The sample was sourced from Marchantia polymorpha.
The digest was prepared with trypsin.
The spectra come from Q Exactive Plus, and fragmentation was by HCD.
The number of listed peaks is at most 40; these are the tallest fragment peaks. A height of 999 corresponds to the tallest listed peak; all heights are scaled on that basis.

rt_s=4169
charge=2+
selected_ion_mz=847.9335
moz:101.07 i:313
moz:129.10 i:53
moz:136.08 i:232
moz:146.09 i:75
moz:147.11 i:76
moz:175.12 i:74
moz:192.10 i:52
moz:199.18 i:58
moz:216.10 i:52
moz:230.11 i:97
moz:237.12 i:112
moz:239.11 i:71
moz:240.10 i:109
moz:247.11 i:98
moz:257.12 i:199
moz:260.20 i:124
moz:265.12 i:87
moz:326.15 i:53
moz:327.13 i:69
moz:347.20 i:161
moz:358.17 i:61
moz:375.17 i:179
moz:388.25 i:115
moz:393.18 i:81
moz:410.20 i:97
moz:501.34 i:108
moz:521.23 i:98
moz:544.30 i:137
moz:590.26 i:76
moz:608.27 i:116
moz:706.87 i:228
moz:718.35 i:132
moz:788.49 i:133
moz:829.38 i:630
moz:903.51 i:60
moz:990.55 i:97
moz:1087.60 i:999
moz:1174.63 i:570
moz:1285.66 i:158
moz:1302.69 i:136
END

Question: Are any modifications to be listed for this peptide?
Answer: Nope.

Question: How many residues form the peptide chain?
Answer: 15 residues.

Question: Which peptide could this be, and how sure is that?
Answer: YTQQSPSDSSLLQLK (firm, 99%)

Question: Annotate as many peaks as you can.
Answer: 101.07 [imm Q], 129.10 [y1-H2O], 136.08 [imm Y], 147.11 [y1], 216.10 [internal-QS], 230.11 [internal-TQ], 237.12 [a2], 247.11 [b2-H2O], 257.12 [internal-QQ], 260.20 [y2], 265.12 [b2], 358.17 [internal-TQQ], 375.17 [b3-H2O], 388.25 [y3], 393.18 [b3], 501.34 [y4], 521.23 [b4], 544.30 [y10^2+], 590.26 [b5-H2O], 608.27 [b5], 706.87 [y13-H2O^2+], 788.49 [y7], 903.51 [y8], 990.55 [y9], 1087.60 [y10], 1174.63 [y11], 1285.66 [y12-NH3], 1302.69 [y12]

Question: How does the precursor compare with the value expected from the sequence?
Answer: Against the calculated m/z of 847.9334, the error is +0.1 ppm.

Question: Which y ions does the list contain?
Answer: y1, y2, y3, y4, y7, y8, y9, y10, y11 and y12.

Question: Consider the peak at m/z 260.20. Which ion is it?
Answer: The ion at m/z 260.20 is y2, corresponding to the last 2 residues (LK), charge 1+.

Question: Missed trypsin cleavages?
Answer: None were missed.